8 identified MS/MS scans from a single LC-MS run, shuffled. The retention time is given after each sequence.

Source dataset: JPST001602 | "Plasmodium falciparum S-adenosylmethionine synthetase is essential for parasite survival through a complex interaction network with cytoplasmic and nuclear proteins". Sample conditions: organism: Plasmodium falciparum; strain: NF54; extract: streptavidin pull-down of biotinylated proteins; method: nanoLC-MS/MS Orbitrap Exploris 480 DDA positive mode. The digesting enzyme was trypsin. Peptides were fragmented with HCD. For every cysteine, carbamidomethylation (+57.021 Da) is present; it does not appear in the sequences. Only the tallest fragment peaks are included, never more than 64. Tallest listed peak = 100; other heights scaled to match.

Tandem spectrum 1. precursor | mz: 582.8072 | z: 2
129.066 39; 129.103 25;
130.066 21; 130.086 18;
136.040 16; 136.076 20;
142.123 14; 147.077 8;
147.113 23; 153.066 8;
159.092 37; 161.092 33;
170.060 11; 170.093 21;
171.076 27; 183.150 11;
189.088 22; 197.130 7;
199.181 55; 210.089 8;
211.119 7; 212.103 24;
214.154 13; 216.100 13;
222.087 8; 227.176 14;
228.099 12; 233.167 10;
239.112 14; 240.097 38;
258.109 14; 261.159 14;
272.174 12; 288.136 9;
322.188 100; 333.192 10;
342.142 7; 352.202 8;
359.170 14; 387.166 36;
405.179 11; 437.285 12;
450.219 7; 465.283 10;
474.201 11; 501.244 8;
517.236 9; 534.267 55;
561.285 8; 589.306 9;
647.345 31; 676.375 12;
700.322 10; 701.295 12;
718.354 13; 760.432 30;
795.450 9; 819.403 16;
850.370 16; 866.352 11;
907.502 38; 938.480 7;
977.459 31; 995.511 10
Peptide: EQFLIPDFR
Confidence: almost certain
Identified fragments:
129.066 39 [?]; 129.103 25 [?];
130.066 21 [?]; 130.086 18 [?];
136.040 16 [?]; 136.076 20 [?];
142.123 14 [?]; 147.077 8 [?];
147.113 23 [?]; 153.066 8 [?];
159.092 37 [?]; 161.092 33 [?];
170.060 11 [?]; 170.093 21 [?];
171.076 27 [?]; 183.150 11 [?];
189.088 22 [?]; 197.130 7 [?];
199.181 55 [?]; 210.089 8 [?];
211.119 7 [?]; 212.103 24 [?];
214.154 13 [?]; 216.100 13 [?];
222.087 8 [?]; 227.176 14 [?];
228.099 12 [?]; 233.167 10 [?];
239.112 14 [?]; 240.097 38 [b2-H2O];
258.109 14 [b2]; 261.159 14 [?];
272.174 12 [?]; 288.136 9 [?];
322.188 100 [y2]; 333.192 10 [?];
342.142 7 [?]; 352.202 8 [?];
359.170 14 [?]; 387.166 36 [b3-H2O];
405.179 11 [b3]; 437.285 12 [?];
450.219 7 [?]; 465.283 10 [?];
474.201 11 [?]; 501.244 8 [b4-NH3];
517.236 9 [y4-NH3]; 534.267 55 [y4];
561.285 8 [?]; 589.306 9 [?];
647.345 31 [y5]; 676.375 12 [?];
700.322 10 [?]; 701.295 12 [?];
718.354 13 [?]; 760.432 30 [y6];
795.450 9 [?]; 819.403 16 [?];
850.370 16 [?]; 866.352 11 [?];
907.502 38 [y7]; 938.480 7 [?];
977.459 31 [?]; 995.511 10 [?]
RT: 36.0 min

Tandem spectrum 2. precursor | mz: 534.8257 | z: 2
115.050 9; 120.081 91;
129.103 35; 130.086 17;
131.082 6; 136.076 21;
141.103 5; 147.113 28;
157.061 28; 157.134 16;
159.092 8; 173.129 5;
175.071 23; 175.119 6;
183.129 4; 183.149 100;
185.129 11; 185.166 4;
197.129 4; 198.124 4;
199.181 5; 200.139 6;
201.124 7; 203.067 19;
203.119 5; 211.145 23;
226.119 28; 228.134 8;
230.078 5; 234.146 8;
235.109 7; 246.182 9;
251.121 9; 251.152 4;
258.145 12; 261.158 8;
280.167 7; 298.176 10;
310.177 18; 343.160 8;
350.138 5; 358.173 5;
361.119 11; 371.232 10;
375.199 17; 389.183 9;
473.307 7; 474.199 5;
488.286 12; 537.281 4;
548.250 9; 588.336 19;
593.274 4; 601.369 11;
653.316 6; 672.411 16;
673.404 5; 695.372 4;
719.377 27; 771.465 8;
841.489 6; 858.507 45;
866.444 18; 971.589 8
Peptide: PISVALLNNK
Confidence: almost certain
Identified fragments:
115.050 9 [?]; 120.081 91 [?];
129.103 35 [y1-H2O]; 130.086 17 [y1-NH3];
131.082 6 [?]; 136.076 21 [?];
141.103 5 [?]; 147.113 28 [y1];
157.061 28 [?]; 157.134 16 [?];
159.092 8 [?]; 173.129 5 [?];
175.071 23 [?]; 175.119 6 [?];
183.129 4 [?]; 183.149 100 [a2];
185.129 11 [?]; 185.166 4 [?];
197.129 4 [?]; 198.124 4 [?];
199.181 5 [?]; 200.139 6 [?];
201.124 7 [?]; 203.067 19 [?];
203.119 5 [?]; 211.145 23 [b2];
226.119 28 [?]; 228.134 8 [?];
230.078 5 [?]; 234.146 8 [?];
235.109 7 [?]; 246.182 9 [?];
251.121 9 [?]; 251.152 4 [?];
258.145 12 [SVA internal]; 261.158 8 [y2];
280.167 7 [b3-H2O]; 298.176 10 [b3];
310.177 18 [?]; 343.160 8 [?];
350.138 5 [?]; 358.173 5 [y3-NH3];
361.119 11 [?]; 371.232 10 [ISVA internal];
375.199 17 [y3]; 389.183 9 [?];
473.307 7 [?]; 474.199 5 [?];
488.286 12 [y4]; 537.281 4 [?];
548.250 9 [?]; 588.336 19 [?];
593.274 4 [?]; 601.369 11 [y5];
653.316 6 [?]; 672.411 16 [y6];
673.404 5 [?]; 695.372 4 [?];
719.377 27 [?]; 771.465 8 [y7];
841.489 6 [y8-NH3]; 858.507 45 [y8];
866.444 18 [?]; 971.589 8 [y9]
RT: 29.3 min

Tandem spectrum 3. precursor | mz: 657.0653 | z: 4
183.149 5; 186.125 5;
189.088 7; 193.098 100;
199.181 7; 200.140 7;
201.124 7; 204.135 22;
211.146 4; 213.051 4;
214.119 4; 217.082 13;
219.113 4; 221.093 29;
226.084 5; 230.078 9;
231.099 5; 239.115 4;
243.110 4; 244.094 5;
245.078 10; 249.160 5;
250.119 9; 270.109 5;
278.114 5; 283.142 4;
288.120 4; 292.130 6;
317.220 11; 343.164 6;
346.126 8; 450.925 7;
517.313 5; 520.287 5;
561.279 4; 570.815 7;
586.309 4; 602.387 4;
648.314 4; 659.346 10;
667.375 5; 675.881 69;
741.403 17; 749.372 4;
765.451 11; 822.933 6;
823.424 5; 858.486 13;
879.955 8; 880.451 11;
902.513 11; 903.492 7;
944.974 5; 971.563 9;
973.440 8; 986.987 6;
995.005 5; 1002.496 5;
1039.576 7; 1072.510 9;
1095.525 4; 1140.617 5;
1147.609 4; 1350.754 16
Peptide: GYATDETENYMPLTHHYATLLGK
Confidence: almost certain
Identified fragments:
183.149 5 [PL-CO internal]; 186.125 5 [y2-H2O];
189.088 7 [TD-CO internal]; 193.098 100 [a2];
199.181 7 [?]; 200.140 7 [?];
201.124 7 [?]; 204.135 22 [y2];
211.146 4 [PL internal]; 213.051 4 [?];
214.119 4 [?]; 217.082 13 [TD internal];
219.113 4 [?]; 221.093 29 [b2];
226.084 5 [EN-H2O internal]; 230.078 9 [?];
231.099 5 [ET internal]; 239.115 4 [TH internal];
243.110 4 [?]; 244.094 5 [EN internal];
245.078 10 [DE internal]; 249.160 5 [?];
250.119 9 [NY-CO internal]; 270.109 5 [ATD-H2O internal];
278.114 5 [NY internal]; 283.142 4 [?];
288.120 4 [ATD internal]; 292.130 6 [b3];
317.220 11 [y3]; 343.164 6 [?];
346.126 8 [TDE internal]; 450.925 7 [y12+++];
517.313 5 [?]; 520.287 5 [y9++];
561.279 4 [?]; 570.815 7 [y10++];
586.309 4 [PLTHH internal]; 602.387 4 [y6];
648.314 4 [?]; 659.346 10 [?];
667.375 5 [y12-NH3++]; 675.881 69 [y12++];
741.403 17 [y13++]; 749.372 4 [PLTHHY internal];
765.451 11 [y7]; 822.933 6 [y14++];
823.424 5 [?]; 858.486 13 [?];
879.955 8 [y15++]; 880.451 11 [y15++ isotope];
902.513 11 [y8]; 903.492 7 [?];
944.974 5 [?]; 971.563 9 [?];
973.440 8 [?]; 986.987 6 [?];
995.005 5 [y17++]; 1002.496 5 [?];
1039.576 7 [y9]; 1072.510 9 [?];
1095.525 4 [?]; 1140.617 5 [y10];
1147.609 4 [?]; 1350.754 16 [y12]
RT: 31.2 min

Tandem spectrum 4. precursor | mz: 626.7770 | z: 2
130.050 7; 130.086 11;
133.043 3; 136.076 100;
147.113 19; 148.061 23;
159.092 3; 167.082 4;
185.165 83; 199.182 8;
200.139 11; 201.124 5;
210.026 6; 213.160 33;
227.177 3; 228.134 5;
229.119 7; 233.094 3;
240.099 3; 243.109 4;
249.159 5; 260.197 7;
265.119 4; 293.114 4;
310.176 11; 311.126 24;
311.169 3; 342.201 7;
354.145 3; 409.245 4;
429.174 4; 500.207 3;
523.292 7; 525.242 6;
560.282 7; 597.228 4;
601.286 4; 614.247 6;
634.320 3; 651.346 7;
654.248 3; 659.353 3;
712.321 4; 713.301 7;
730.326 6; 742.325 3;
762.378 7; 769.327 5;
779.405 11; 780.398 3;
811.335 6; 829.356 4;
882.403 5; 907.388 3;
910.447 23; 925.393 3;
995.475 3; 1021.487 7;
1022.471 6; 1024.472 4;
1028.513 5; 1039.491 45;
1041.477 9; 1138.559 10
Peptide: GGAGGENAGASLYE
Confidence: almost certain
Identified fragments:
130.050 7 [y1-H2O]; 130.086 11 [?];
133.043 3 [?]; 136.076 100 [imm Y];
147.113 19 [?]; 148.061 23 [y1];
159.092 3 [?]; 167.082 4 [?];
185.165 83 [?]; 199.182 8 [?];
200.139 11 [?]; 201.124 5 [?];
210.026 6 [?]; 213.160 33 [?];
227.177 3 [?]; 228.134 5 [?];
229.119 7 [?]; 233.094 3 [?];
240.099 3 [?]; 243.109 4 [b4];
249.159 5 [?]; 260.197 7 [?];
265.119 4 [?]; 293.114 4 [y2-H2O];
310.176 11 [?]; 311.126 24 [y2];
311.169 3 [?]; 342.201 7 [?];
354.145 3 [?]; 409.245 4 [?];
429.174 4 [b6]; 500.207 3 [?];
523.292 7 [?]; 525.242 6 [?];
560.282 7 [?]; 597.228 4 [b8-NH3];
601.286 4 [?]; 614.247 6 [b8];
634.320 3 [?]; 651.346 7 [?];
654.248 3 [b9-NH3]; 659.353 3 [?];
712.321 4 [?]; 713.301 7 [?];
730.326 6 [?]; 742.325 3 [b10];
762.378 7 [?]; 769.327 5 [?];
779.405 11 [?]; 780.398 3 [?];
811.335 6 [b11-H2O]; 829.356 4 [b11];
882.403 5 [?]; 907.388 3 [?];
910.447 23 [?]; 925.393 3 [b12-NH3];
995.475 3 [?]; 1021.487 7 [?];
1022.471 6 [?]; 1024.472 4 [?];
1028.513 5 [?]; 1039.491 45 [?];
1041.477 9 [?]; 1138.559 10 [?]
RT: 21.3 min

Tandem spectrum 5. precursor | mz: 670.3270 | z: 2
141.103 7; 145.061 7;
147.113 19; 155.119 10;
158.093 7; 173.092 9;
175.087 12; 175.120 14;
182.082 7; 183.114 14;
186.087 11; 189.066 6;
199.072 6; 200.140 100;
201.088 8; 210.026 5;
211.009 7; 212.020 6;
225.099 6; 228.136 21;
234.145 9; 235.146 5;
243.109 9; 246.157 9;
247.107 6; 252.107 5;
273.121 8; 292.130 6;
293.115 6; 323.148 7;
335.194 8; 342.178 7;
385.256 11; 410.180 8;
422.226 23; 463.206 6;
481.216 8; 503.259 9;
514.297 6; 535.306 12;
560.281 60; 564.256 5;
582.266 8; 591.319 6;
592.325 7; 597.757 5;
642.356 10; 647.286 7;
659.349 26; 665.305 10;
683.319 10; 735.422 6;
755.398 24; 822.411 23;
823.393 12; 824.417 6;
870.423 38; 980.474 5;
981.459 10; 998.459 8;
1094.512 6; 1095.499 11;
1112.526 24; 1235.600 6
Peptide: NINQN(+0.98)GYLSTSK
Confidence: almost certain
Identified fragments:
141.103 7 [?]; 145.061 7 [?];
147.113 19 [y1]; 155.119 10 [?];
158.093 7 [?]; 173.092 9 [?];
175.087 12 [?]; 175.120 14 [?];
182.082 7 [?]; 183.114 14 [?];
186.087 11 [?]; 189.066 6 [?];
199.072 6 [?]; 200.140 100 [a2];
201.088 8 [?]; 210.026 5 [?];
211.009 7 [?]; 212.020 6 [?];
225.099 6 [?]; 228.136 21 [b2];
234.145 9 [y2]; 235.146 5 [?];
243.109 9 [NQ internal]; 246.157 9 [?];
247.107 6 [?]; 252.107 5 [?];
273.121 8 [?]; 292.130 6 [?];
293.115 6 [?]; 323.148 7 [?];
335.194 8 [y3]; 342.178 7 [b3];
385.256 11 [?]; 410.180 8 [?];
422.226 23 [y4]; 463.206 6 [?];
481.216 8 [?]; 503.259 9 [?];
514.297 6 [?]; 535.306 12 [y5];
560.281 60 [?]; 564.256 5 [?];
582.266 8 [?]; 591.319 6 [?];
592.325 7 [?]; 597.757 5 [?];
642.356 10 [?]; 647.286 7 [?];
659.349 26 [?]; 665.305 10 [?];
683.319 10 [?]; 735.422 6 [?];
755.398 24 [y7]; 822.411 23 [?];
823.393 12 [?]; 824.417 6 [?];
870.423 38 [y8]; 980.474 5 [y9-H2O];
981.459 10 [y9-NH3]; 998.459 8 [?];
1094.512 6 [y10-H2O]; 1095.499 11 [y10-NH3];
1112.526 24 [y10]; 1235.600 6 [?]
RT: 19.3 min

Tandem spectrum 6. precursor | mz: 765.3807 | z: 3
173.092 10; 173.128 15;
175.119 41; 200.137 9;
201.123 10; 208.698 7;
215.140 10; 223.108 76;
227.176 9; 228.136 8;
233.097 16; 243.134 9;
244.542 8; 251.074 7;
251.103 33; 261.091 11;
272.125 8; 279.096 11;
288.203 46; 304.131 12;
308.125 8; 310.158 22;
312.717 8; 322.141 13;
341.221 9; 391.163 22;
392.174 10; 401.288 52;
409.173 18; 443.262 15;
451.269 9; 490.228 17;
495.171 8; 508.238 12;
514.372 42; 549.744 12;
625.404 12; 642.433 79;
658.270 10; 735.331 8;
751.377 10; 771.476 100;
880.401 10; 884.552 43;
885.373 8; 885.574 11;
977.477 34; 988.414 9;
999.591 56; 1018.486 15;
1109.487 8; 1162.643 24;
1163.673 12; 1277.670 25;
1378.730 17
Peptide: SYGTVSTGYTDYDLEQIILR
Confidence: almost certain
Identified fragments:
173.092 10 [?]; 173.128 15 [TV-CO internal];
175.119 41 [y1]; 200.137 9 [?];
201.123 10 [TV internal]; 208.698 7 [?];
215.140 10 [LE-CO internal]; 223.108 76 [a2];
227.176 9 [II internal]; 228.136 8 [?];
233.097 16 [b2-H2O]; 243.134 9 [LE internal];
244.542 8 [?]; 251.074 7 [?];
251.103 33 [b2]; 261.091 11 [?];
272.125 8 [?]; 279.096 11 [DY internal];
288.203 46 [y2]; 304.131 12 [YGT-H2O internal];
308.125 8 [b3]; 310.158 22 [?];
312.717 8 [?]; 322.141 13 [YGT internal];
341.221 9 [?]; 391.163 22 [b4-H2O];
392.174 10 [?]; 401.288 52 [y3];
409.173 18 [b4]; 443.262 15 [?];
451.269 9 [?]; 490.228 17 [b5-H2O];
495.171 8 [TDYD internal]; 508.238 12 [b5];
514.372 42 [y4]; 549.744 12 [?];
625.404 12 [y5-NH3]; 642.433 79 [y5];
658.270 10 [?]; 735.331 8 [b8-H2O];
751.377 10 [?]; 771.476 100 [y6];
880.401 10 [?]; 884.552 43 [y7];
885.373 8 [?]; 885.574 11 [?];
977.477 34 [?]; 988.414 9 [?];
999.591 56 [y8]; 1018.486 15 [?];
1109.487 8 [?]; 1162.643 24 [y9];
1163.673 12 [?]; 1277.670 25 [y10];
1378.730 17 [y11]
RT: 39.7 min

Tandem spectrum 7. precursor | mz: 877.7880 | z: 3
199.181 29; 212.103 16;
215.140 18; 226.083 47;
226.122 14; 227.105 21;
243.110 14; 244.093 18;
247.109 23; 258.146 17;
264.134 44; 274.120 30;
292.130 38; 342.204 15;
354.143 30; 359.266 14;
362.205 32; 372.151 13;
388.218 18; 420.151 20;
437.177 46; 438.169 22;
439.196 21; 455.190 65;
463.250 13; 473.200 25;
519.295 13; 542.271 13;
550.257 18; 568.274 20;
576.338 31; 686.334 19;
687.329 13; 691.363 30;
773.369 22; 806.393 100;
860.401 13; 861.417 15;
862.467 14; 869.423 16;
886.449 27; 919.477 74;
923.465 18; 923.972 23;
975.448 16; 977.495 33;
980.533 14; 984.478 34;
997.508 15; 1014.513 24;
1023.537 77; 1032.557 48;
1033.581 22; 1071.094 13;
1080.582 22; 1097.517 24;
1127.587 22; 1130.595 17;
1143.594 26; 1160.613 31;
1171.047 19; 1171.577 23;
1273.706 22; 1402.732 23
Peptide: ENQTISLADEKEIQILN(+0.98)DLTSQK
Confidence: almost certain
Identified fragments:
199.181 29 [?]; 212.103 16 [?];
215.140 18 [TI internal]; 226.083 47 [b2-H2O];
226.122 14 [?]; 227.105 21 [?];
243.110 14 [NQ internal]; 244.093 18 [b2];
247.109 23 [?]; 258.146 17 [y2-NH3];
264.134 44 [?]; 274.120 30 [?];
292.130 38 [?]; 342.204 15 [ILN(+0.98) internal];
354.143 30 [b3-H2O]; 359.266 14 [?];
362.205 32 [y3]; 372.151 13 [b3];
388.218 18 [?]; 420.151 20 [?];
437.177 46 [?]; 438.169 22 [?];
439.196 21 [?]; 455.190 65 [b4-H2O];
463.250 13 [y4]; 473.200 25 [b4];
519.295 13 [?]; 542.271 13 [?];
550.257 18 [?]; 568.274 20 [b5-H2O];
576.338 31 [y5]; 686.334 19 [?];
687.329 13 [?]; 691.363 30 [y6];
773.369 22 [?]; 806.393 100 [y7];
860.401 13 [?]; 861.417 15 [?];
862.467 14 [?]; 869.423 16 [?];
886.449 27 [?]; 919.477 74 [y8];
923.465 18 [y16++]; 923.972 23 [y16++ isotope];
975.448 16 [?]; 977.495 33 [?];
980.533 14 [?]; 984.478 34 [?];
997.508 15 [?]; 1014.513 24 [y18-H2O++];
1023.537 77 [y18++]; 1032.557 48 [y9];
1033.581 22 [?]; 1071.094 13 [?];
1080.582 22 [?]; 1097.517 24 [?];
1127.587 22 [?]; 1130.595 17 [y20++];
1143.594 26 [y10-NH3]; 1160.613 31 [y10];
1171.047 19 [?]; 1171.577 23 [?];
1273.706 22 [y11]; 1402.732 23 [y12]
RT: 33.0 min

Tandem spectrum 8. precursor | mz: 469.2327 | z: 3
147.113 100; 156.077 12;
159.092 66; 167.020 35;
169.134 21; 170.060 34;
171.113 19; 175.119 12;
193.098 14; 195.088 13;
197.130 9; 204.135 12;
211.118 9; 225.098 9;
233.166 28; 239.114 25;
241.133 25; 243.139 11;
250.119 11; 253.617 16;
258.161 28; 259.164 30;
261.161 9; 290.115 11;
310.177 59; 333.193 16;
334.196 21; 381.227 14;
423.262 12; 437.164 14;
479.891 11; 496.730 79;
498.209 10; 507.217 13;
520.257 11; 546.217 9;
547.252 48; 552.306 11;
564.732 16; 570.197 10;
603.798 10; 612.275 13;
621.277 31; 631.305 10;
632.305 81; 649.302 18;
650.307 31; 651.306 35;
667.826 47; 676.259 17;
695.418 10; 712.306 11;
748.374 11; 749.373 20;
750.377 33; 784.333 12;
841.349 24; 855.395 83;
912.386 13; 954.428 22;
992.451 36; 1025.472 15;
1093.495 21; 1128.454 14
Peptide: AAGITHGMDELYK
Confidence: almost certain
Identified fragments:
147.113 100 [y1]; 156.077 12 [?];
159.092 66 [?]; 167.020 35 [?];
169.134 21 [?]; 170.060 34 [?];
171.113 19 [GI internal]; 175.119 12 [?];
193.098 14 [?]; 195.088 13 [HG internal];
197.130 9 [?]; 204.135 12 [?];
211.118 9 [TH-CO internal]; 225.098 9 [?];
233.166 28 [?]; 239.114 25 [TH internal];
241.133 25 [?]; 243.139 11 [?];
250.119 11 [?]; 253.617 16 [?];
258.161 28 [?]; 259.164 30 [?];
261.161 9 [?]; 290.115 11 [?];
310.177 59 [y2]; 333.193 16 [?];
334.196 21 [?]; 381.227 14 [?];
423.262 12 [y3]; 437.164 14 [?];
479.891 11 [?]; 496.730 79 [y8++];
498.209 10 [?]; 507.217 13 [?];
520.257 11 [?]; 546.217 9 [?];
547.252 48 [y9++]; 552.306 11 [y4];
564.732 16 [?]; 570.197 10 [?];
603.798 10 [y10++]; 612.275 13 [?];
621.277 31 [b12-H2O++]; 631.305 10 [?];
632.305 81 [y11++]; 649.302 18 [?];
650.307 31 [y5-NH3]; 651.306 35 [?];
667.826 47 [y12++]; 676.259 17 [?];
695.418 10 [?]; 712.306 11 [?];
748.374 11 [?]; 749.373 20 [?];
750.377 33 [?]; 784.333 12 [?];
841.349 24 [?]; 855.395 83 [y7];
912.386 13 [?]; 954.428 22 [?];
992.451 36 [y8]; 1025.472 15 [?];
1093.495 21 [y9]; 1128.454 14 [?]
RT: 23.9 min